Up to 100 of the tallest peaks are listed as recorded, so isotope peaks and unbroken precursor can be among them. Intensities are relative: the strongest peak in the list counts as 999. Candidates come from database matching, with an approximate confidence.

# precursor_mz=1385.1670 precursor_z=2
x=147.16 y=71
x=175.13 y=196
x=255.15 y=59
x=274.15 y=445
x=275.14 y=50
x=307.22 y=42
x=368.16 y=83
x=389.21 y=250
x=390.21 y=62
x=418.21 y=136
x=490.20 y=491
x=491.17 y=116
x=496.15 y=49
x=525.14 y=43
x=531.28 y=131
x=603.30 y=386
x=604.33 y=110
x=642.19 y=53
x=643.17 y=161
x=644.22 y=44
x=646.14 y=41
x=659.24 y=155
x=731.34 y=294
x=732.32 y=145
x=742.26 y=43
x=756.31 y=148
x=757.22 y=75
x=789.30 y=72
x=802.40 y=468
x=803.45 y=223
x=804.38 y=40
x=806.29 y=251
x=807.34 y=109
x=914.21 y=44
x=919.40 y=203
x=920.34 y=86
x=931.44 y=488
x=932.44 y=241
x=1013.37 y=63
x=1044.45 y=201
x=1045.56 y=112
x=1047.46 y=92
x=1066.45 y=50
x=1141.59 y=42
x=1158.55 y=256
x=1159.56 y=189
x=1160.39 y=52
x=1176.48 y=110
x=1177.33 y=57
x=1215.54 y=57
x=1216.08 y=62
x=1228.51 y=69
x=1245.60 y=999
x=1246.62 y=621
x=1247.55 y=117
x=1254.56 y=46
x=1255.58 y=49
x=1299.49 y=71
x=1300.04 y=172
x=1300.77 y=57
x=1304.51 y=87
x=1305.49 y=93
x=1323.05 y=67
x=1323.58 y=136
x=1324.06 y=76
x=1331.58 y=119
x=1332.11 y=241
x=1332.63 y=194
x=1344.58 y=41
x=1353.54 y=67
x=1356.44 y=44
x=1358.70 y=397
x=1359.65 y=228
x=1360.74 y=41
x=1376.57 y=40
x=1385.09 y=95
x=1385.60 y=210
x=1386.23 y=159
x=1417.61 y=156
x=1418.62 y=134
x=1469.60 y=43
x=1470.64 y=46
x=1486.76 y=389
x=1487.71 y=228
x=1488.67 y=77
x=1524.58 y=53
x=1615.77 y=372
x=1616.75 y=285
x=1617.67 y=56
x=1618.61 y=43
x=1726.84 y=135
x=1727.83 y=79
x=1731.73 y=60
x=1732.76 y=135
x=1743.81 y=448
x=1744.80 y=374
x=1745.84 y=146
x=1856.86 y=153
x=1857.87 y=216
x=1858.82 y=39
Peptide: YC(cam)GQLQM(diox)IQEQISNLEAQITDVR
Posterior probability: 0.90
Also possible: -
PTMs: carbamidomethylation on C2 and dioxidation on M7; Molecular formula: C115H189N33O42S2; Calculated mass: 2768.3109 Da; Mass error: +3.1 ppm; Bond coverage: 16 of 22; Protein: Keratin, type I cytoskeletal 9 (KRT9, P35527); Protein positions: 405-427; Organism: Homo sapiens
Peaks accounted for: y1 (175.13), y2 (274.15), y3 (389.21), y3 13C (390.21), y4 (490.20), y5 (603.30), y5 13C (604.33), y6 (731.34), y7 (802.40), y7 13C (803.45), y8 (931.44), y8 13C (932.44), y9 (1044.45), y9 13C (1045.56), y10-NH3 (1141.59), y10 (1158.55), y10 13C (1159.56), y11-NH3 (1228.51), y11 (1245.60), y11 13C (1246.62), a10 (1255.58), y12 (1358.70), y12 13C (1359.65), y13 (1486.76), y13 13C (1487.71), b12 (1524.58), y14 (1615.77), y14 13C (1616.75), y15-NH3 (1726.84), y15-NH3 13C (1727.83), y15 (1743.81), y15 13C (1744.80), y16 (1856.86), y16 13C (1857.87)

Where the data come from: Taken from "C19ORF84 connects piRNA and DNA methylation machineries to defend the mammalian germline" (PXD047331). Sample organism: Mus musculus. The protein sample was treated with trypsin for digestion. Instrument = Orbitrap Fusion Lumos; fragmentation = HCD. Expect fragment mass errors of up to 0.5 m/z.